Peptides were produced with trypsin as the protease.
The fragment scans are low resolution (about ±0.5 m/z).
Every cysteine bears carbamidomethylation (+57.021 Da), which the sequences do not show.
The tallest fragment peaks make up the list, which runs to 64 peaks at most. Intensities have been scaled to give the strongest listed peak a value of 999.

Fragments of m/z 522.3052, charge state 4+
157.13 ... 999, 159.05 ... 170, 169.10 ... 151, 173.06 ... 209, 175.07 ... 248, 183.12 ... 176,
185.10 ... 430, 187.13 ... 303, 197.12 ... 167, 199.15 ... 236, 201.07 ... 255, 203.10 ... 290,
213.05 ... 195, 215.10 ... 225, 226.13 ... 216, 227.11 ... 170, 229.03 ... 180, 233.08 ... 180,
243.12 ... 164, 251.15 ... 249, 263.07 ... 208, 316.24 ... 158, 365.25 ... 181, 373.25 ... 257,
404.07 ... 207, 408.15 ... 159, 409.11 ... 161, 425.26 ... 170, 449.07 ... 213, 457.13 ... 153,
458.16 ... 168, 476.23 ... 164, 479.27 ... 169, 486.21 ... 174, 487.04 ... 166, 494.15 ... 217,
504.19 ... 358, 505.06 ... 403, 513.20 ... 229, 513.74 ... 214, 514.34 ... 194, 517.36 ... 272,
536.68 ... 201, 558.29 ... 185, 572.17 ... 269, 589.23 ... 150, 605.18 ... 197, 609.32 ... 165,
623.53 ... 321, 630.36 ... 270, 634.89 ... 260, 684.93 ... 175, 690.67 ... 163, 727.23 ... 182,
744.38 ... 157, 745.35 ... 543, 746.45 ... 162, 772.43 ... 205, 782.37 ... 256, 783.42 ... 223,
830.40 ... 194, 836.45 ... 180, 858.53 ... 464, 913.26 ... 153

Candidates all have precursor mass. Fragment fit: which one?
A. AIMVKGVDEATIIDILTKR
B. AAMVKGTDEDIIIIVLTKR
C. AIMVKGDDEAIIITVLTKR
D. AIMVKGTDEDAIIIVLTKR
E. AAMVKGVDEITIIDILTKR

The answer is AIMVKGVDEATIIDILTKR, option A.

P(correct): 99%
Matched peaks:
  157.13 a2
  175.07 y1
  185.10 b2
  316.24 b3
  373.25 y6 2+
  517.36 y4
  558.29 b11 2+ or y15 3+
  630.36 y5
  744.38 y13 2+
  745.35 y6
  746.45 y6 iso1
  772.43 y14 2+
  836.45 y15 2+
  858.53 y7